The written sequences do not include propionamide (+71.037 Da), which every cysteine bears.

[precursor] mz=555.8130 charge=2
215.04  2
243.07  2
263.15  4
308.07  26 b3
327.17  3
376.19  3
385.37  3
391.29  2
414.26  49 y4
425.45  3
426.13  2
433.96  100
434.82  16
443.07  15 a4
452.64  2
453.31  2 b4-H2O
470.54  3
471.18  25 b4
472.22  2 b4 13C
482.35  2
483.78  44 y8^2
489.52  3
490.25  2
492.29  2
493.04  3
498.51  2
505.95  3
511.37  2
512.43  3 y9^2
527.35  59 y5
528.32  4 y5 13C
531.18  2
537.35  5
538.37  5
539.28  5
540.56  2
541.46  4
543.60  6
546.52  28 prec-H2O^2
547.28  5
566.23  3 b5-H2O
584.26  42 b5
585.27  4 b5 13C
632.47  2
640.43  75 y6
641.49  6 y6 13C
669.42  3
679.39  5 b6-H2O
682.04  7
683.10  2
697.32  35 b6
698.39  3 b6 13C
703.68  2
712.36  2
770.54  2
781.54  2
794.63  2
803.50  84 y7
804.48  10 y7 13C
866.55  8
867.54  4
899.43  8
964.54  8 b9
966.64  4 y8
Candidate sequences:
  SGYYIIPGIK | secure
Modified residues: none
Molecular formula: C54H83N11O14
Calculated mass: 1109.6121 Da
Precursor mass error: -0.6 ppm
Explained intensity: 69%
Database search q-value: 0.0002
Residues the ladder does not order: P7-I9

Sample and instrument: Conditions of this sample: run type: fraction series; organism: Methanosaeta and Candidatus Velamenicoccus archaeovorus (enrichment culture); material: cells; medium: methanogenic medium with limonene as carbon source; extract: 10 000 S pellet (10kS cells); fraction: gel slice 04. Protease used: trypsin. The fragmentation method was CID, and the measurements were made on LTQ Orbitrap Velos. The fragment scans are low resolution (about ±0.5 m/z).